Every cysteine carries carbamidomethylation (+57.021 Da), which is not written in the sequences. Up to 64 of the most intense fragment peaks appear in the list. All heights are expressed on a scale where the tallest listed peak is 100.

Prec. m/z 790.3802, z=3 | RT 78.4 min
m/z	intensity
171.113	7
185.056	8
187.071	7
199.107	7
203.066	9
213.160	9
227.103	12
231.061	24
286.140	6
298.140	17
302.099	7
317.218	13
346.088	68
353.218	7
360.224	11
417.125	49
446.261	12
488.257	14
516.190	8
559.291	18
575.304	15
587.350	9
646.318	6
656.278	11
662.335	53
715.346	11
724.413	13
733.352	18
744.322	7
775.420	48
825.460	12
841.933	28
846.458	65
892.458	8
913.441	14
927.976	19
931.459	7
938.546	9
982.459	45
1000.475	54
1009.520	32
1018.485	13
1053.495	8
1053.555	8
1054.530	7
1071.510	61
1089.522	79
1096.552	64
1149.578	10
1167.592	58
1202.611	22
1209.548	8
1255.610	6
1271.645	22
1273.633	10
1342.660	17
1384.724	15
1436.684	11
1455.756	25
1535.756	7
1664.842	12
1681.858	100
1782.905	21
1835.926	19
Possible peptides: {"DDDAVATPEAIW(+31.99)DLTHNINVK": "fairly confident"}
Modifications: dioxidation on W12 | Theoretical neutral mass: 2368.1183 Da | Mass error: +0.2 ppm | Matched intensity: 34% | Backbone bonds with an ion: 15 of 20 | Taxon: Sordaria macrospora | Precursor neutral mass: 2368.119 Da
Peak identities:
1681.86	y14
346.09	b3
417.13	b4
1455.76	y12
231.06	b2
1271.65	y10
1782.91	y15
1835.93	y16-H2O
298.14	int PEA
1384.72	y11
724.41	y6
825.46	y7
1664.84	y14-NH3
360.22	y3
938.55	y8
587.35	y5
203.07	a2
1053.56	y9
516.19	b5
744.32	int PEAIW(+31.99)D
302.10	int DDA
286.14	int DAV

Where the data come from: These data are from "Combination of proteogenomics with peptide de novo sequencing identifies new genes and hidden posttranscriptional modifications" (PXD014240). Sample from Sordaria macrospora. The sample: strain: R19027 (wild type); genotype: wild type; genome: PRJNA391581; material: mycelium; time: 7 days; medium: BMM liquid medium; method: trypsin digestion, pH 8. Protease: trypsin.